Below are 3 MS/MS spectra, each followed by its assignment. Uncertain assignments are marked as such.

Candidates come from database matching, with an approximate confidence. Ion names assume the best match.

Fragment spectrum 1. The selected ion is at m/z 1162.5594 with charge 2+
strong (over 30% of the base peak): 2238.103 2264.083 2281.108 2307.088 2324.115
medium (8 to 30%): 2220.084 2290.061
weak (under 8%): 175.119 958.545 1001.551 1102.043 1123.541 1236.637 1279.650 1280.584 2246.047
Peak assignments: no assignments
Peptide matches: unassigned

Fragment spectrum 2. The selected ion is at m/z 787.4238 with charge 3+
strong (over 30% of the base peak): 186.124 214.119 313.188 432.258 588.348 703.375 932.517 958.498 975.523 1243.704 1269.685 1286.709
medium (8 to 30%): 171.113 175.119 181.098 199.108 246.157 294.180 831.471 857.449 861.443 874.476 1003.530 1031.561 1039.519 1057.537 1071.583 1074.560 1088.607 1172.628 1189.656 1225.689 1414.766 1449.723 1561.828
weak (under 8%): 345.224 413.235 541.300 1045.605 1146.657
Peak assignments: no assignments
Peptide matches: no confident match

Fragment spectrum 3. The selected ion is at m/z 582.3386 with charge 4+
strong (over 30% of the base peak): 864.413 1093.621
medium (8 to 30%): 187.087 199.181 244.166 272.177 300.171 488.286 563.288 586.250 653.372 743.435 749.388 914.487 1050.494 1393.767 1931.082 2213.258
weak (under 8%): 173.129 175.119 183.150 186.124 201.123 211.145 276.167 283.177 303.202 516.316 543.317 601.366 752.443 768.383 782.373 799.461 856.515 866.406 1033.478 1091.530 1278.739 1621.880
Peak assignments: no assignments
Peptide matches: no reliable match

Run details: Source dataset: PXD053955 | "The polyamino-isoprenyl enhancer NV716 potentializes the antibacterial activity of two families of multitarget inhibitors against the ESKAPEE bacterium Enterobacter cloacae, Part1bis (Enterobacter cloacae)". The sample was obtained from Enterobacter cloacae. Protease for the digest: trypsin. The peptides were measured on Q Exactive Plus. Fragments with a clear isotope pattern were recalculated as singly charged ions.